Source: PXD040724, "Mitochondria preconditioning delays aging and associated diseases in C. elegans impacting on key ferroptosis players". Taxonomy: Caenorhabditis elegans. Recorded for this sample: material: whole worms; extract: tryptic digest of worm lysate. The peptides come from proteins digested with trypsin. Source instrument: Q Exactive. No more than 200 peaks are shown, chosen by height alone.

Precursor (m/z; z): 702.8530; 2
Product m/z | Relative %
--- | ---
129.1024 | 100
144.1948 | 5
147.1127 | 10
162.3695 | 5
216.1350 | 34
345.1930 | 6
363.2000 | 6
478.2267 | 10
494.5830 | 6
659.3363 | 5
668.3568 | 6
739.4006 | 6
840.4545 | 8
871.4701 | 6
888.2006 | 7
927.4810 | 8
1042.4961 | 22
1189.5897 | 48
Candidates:
1. SKFDSTASSTFVK | 99%
Calculated monoisotopic mass: 1403.6933 Da
Precursor mass error: -1.3 ppm
Bonds covered: 8 of 12
Protein: Aspartic protease 6 (asp-6, O01530)
Species: Caenorhabditis elegans
Order not shown by the fragments: S8-V12
Marked peaks:
mz,ion
129.1024,y(1)-H2O
147.1127,y(1)
216.1350,b(2)
345.1930,b(3)-H2O
363.2000,b(3)
478.2267,b(4)
659.3363,y(12) 2+
668.3568,y(6)
739.4006,y(7)
840.4545,y(8)
927.4810,y(9)
1042.4961,y(10)
1189.5897,y(11)